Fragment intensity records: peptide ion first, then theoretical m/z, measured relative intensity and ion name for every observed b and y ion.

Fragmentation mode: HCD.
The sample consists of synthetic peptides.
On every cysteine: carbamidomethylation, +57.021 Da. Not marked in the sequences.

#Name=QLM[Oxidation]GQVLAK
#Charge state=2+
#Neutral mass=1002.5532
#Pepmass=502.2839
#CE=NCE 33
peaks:
147.113 (100) y1
218.150 (43) y2
242.150 (6) b2
331.234 (26) y3
381.713 (3) y7²⁺
430.302 (13) y4
446.207 (9) b4
574.265 (3) b5
615.382 (39) y6
762.418 (19) y7
875.502 (4) y8

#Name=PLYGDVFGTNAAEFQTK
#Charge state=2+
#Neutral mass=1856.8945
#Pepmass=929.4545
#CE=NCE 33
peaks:
147.113 (39) y1
211.144 (96) b2
248.160 (29) y2
374.207 (18) b3
376.219 (14) y3
431.229 (21) b4
523.287 (42) y4
546.256 (69) b5
652.330 (27) y5
723.367 (27) y6
794.404 (21) y7
1009.495 (27) y9
1066.516 (75) y10
1213.585 (100) y11
1312.653 (26) y12
1484.702 (37) y14
1647.765 (39) y15

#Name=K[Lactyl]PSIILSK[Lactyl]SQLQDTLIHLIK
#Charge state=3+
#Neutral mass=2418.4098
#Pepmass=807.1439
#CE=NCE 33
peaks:
147.113 (100) y1
187.144 (30) y3²⁺
298.176 (77) b2
385.208 (38) b3
510.340 (91) y4
540.824 (37) y9²⁺
611.376 (81) b5
724.460 (64) b6
811.492 (46) b7
952.583 (80) y8
1011.608 (41) b8
1080.641 (96) y9
1193.725 (96) y10

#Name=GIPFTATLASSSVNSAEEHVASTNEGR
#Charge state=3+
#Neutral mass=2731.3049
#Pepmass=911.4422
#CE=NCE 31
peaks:
171.113 (26) b2
175.119 (65) y1
232.140 (40) y2
238.117 (8) y4²⁺
268.166 (20) b3
361.183 (12) y3
415.234 (21) b4
417.209 (16) y8²⁺
475.226 (26) y4
485.739 (4) y9²⁺
516.282 (20) b5
550.260 (10) y10²⁺
576.274 (23) y5
587.319 (34) b6
614.781 (3) y11²⁺
650.300 (19) y12²⁺
663.306 (40) y6
688.366 (14) b7
693.816 (7) y13²⁺
734.343 (99) y7
750.837 (30) y14²⁺
800.372 (16) y15²⁺
801.451 (1) b8
833.411 (28) y8
843.888 (15) y16²⁺
872.488 (3) b9
887.404 (23) y17²⁺
930.920 (38) y18²⁺
966.438 (100) y19²⁺
970.470 (50) y9
1022.980 (27) y20²⁺
1035.510 (5) b21²⁺
1073.504 (30) y21²⁺
1099.513 (28) y10
1109.023 (26) y22²⁺
1159.546 (53) y23²⁺
1186.572 (10) b24²⁺
1228.555 (18) y11
1281.607 (11) y25²⁺
1299.592 (11) y12
1386.624 (6) y13
1500.667 (16) y14
1860.832 (3) y18
1931.869 (2) y19

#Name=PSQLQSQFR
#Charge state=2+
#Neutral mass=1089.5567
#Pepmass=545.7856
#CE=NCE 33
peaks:
175.119 (14) y1
185.092 (18) b2
313.151 (27) b3
322.187 (8) y2
426.235 (7) b4
450.246 (8) y3
537.278 (42) y4
554.293 (2) b5
641.325 (1) b6
665.337 (64) y5
778.421 (65) y6
906.479 (46) y7
993.511 (100) y8

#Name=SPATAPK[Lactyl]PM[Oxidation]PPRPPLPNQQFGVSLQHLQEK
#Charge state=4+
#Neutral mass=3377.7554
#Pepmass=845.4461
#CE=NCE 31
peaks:
147.113 (31) y1
185.092 (51) b2
256.129 (61) b3
259.153 (5) y4²⁺
276.155 (25) y2
327.682 (2) y5²⁺
328.182 (2) y8³⁺
357.177 (47) b4
404.214 (27) y3
411.721 (3) b8²⁺
428.214 (45) b5
448.253 (6) y7²⁺
472.915 (5) b13³⁺
485.239 (15) b9²⁺
491.769 (8) y8²⁺
517.298 (9) y4
541.304 (5) y9²⁺
569.814 (1) y10²⁺
575.312 (23) b16³⁺
643.349 (19) y11²⁺
654.357 (18) y5
698.698 (9) b19³⁺
707.378 (17) y12²⁺
725.383 (9) b7
782.416 (11) y6
804.104 (18) y21³⁺
813.937 (36) b15²⁺
862.464 (2) b16²⁺
876.955 (10) y15²⁺
885.467 (7) y23³⁺
895.500 (2) y7
982.532 (18) y8
984.523 (71) y25³⁺
992.523 (6) b27³⁺
1008.203 (3) y26³⁺
1030.550 (9) y18²⁺
1047.544 (11) b19²⁺
1065.564 (5) y28³⁺
1081.600 (1) y9
1108.600 (4) y19²⁺
1121.078 (3) b20²⁺
1138.621 (65) y10
1157.127 (4) y20²⁺
1205.653 (34) y21²⁺
1285.690 (12) y11
1299.181 (4) b24²⁺
1319.678 (28) b12
1327.697 (100) y23²⁺
1413.749 (2) y12
1431.740 (3) b26²⁺
1476.282 (2) y25²⁺

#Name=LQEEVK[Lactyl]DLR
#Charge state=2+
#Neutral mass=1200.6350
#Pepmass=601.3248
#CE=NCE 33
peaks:
175.119 (16) y1
242.150 (27) b2
288.203 (39) y2
371.193 (5) b3
400.213 (5) b6²⁺
403.230 (12) y3
500.235 (1) b4
603.346 (21) y4
702.414 (19) y5
831.457 (27) y6
960.500 (100) y7
1088.558 (7) y8

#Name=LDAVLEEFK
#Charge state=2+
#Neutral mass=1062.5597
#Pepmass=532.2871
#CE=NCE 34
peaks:
147.113 (72) y1
229.118 (100) b2
294.181 (45) y2
300.155 (62) b3
399.224 (16) b4
423.224 (21) y3
552.266 (19) y4
665.350 (73) y5
764.419 (26) y6
835.456 (54) y7
950.483 (59) y8

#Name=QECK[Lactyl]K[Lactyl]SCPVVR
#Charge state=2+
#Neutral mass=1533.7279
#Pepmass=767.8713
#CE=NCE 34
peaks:
175.119 (94) y1
258.108 (35) b2
274.187 (25) y2
373.256 (4) y3
470.309 (100) y4

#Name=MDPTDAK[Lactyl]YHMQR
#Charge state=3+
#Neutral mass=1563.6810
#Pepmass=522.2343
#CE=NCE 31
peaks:
175.119 (100) y1
247.075 (11) b2
286.142 (7) y4²⁺
303.178 (4) y2
367.674 (1) y5²⁺
434.218 (13) y3
445.175 (1) b4
467.732 (3) y6²⁺
503.250 (7) y7²⁺
560.764 (20) y8²⁺
571.277 (19) y4
611.288 (30) y9²⁺
659.814 (37) y10²⁺
717.328 (5) y11²⁺
734.340 (27) y5
934.456 (5) y6
1005.493 (7) y7
1120.520 (6) y8
1221.568 (2) y9

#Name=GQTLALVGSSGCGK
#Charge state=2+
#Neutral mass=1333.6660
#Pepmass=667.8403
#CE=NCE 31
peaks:
147.113 (37) y1
186.087 (4) b2
204.134 (100) y2
287.135 (3) b3
364.165 (1) y3
400.219 (4) b4
421.186 (1) y4
432.716 (1) y9²⁺
471.256 (1) b5
508.218 (2) y5
575.300 (1) y12²⁺
595.250 (1) y6
639.330 (1) y13²⁺
652.272 (11) y7
740.430 (2) b8
751.340 (6) y8
827.462 (1) b9
864.424 (9) y9
935.461 (5) y10
1048.546 (1) y11
1149.593 (1) y12